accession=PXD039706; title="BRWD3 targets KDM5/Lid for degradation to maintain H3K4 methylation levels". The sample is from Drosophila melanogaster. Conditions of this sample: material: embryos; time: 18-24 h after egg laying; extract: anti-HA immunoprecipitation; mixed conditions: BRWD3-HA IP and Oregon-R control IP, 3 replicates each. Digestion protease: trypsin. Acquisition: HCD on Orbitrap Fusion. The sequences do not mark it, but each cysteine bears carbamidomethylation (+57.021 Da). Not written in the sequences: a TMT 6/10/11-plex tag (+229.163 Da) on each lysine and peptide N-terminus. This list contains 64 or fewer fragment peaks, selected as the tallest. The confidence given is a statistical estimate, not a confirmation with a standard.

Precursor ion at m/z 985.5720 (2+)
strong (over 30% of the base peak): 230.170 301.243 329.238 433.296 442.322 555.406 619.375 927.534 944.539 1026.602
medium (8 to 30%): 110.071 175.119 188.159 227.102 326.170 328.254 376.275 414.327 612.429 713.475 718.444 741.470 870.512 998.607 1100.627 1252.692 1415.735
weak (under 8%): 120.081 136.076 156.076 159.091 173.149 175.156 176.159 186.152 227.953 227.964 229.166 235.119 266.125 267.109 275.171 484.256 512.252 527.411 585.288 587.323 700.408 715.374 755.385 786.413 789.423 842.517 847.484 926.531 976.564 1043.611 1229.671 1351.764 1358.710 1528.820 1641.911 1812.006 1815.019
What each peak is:
m/z 376.275: y1 +K
m/z 433.296: y2 +G
m/z 619.375: y3 +W
m/z 718.444: y4 +V
m/z 847.484: y5 +E
m/z 944.539: y6 +P
m/z 1043.611: y7 +V
m/z 1100.627: y8 +G
m/z 1229.671: y9 +E
m/z 1358.710: y10 +E
m/z 1415.735: y11 +G
m/z 1528.820: y12 +I
m/z 1641.911: y13 +L
m/z 329.238: b1 +V
m/z 442.322: b2 +L
m/z 555.406: b3 +I
m/z 612.429: b4 +G
m/z 741.470: b5 +E
m/z 870.512: b6 +E
m/z 927.534: b7 +G
m/z 1026.602: b8 +V
m/z 1252.692: b10 +PE
m/z 1351.764: b11 +V
m/z 926.531: y6-H2O
m/z 301.243: a1
m/z 414.327: a2
m/z 527.411: a3
m/z 713.475: a5
m/z 842.517: a6
m/z 998.607: a8
m/z 976.564: precursor-H2O²⁺
m/z 227.102: int(PE)
m/z 326.170: int(VPE)
m/z 512.252: int(PEVW)
m/z 159.091: W immonium
m/z 230.170: tag ion
Assignment: VLIGEEGVPEVWGK
Conf.: near certain
Modified residues: only the fixed ones
Elemental formula: C86[13C]8H150N18[15N]2O25
Monoisotopic mass: 1969.1290 Da
Intensity explained: 86%
Bonds covered: 13 of 13
From protein: NF-kappa-B-activating protein (Nkap, Q9VB74)
Species: Drosophila melanogaster
Neutral mass: 1969.129 Da